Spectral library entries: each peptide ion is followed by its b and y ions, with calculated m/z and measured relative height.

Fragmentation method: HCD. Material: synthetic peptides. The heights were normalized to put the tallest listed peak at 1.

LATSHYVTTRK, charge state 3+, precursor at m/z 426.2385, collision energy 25
[147.1128, 0.09] (y1),
[185.1284, 0.18] (b2),
[337.1689, 0.03] (b6²⁺),
[384.2242, 0.02] (y6²⁺),
[452.7536, 0.16] (y7²⁺),
[496.2696, 0.12] (y8²⁺),
[505.3093, 0.10] (y4),
[510.2671, 0.05] (b5),
[546.7935, 1.00] (y9²⁺),
[582.3120, 1.00] (y10²⁺),
[604.3777, 0.08] (y5),
[767.4410, 0.07] (y6)

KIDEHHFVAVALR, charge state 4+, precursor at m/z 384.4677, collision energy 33
[144.6051, 0.01] (y2²⁺),
[175.1190, 0.41] (y1),
[180.1237, 0.03] (y3²⁺),
[229.6579, 0.02] (y4²⁺),
[242.1863, 0.01] (b2),
[288.2030, 0.32] (y2),
[303.1522, 0.01] (b7³⁺),
[312.1610, 0.01] (b5²⁺),
[357.2133, 0.03] (b3),
[359.2401, 1.00] (y3),
[380.6905, 0.31] (b6²⁺),
[454.2247, 0.39] (b7²⁺),
[458.3085, 0.27] (y4),
[486.2558, 0.01] (b4),
[503.7589, 0.21] (b8²⁺),
[529.3456, 0.16] (y5),
[539.2775, 0.14] (b9²⁺),
[623.3148, 0.17] (b5),
[624.3302, 0.05] (b11²⁺),
[628.4141, 0.01] (y6),
[760.3737, 0.09] (b6),
[907.4421, 0.02] (b7)

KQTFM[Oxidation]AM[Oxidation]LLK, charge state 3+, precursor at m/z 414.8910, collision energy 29
[147.1128, 1.00] (y1),
[187.1441, 0.18] (y3²⁺),
[257.1608, 0.09] (b2),
[260.1969, 0.43] (y2),
[296.1804, 0.04] (y5²⁺),
[326.6598, 0.07] (b5²⁺),
[358.2085, 0.17] (b3),
[373.2809, 0.22] (y3),
[505.2769, 0.56] (b4),
[520.3163, 0.19] (y4),
[591.3535, 0.40] (y5),
[723.3494, 0.06] (b6),
[738.3889, 0.06] (y6)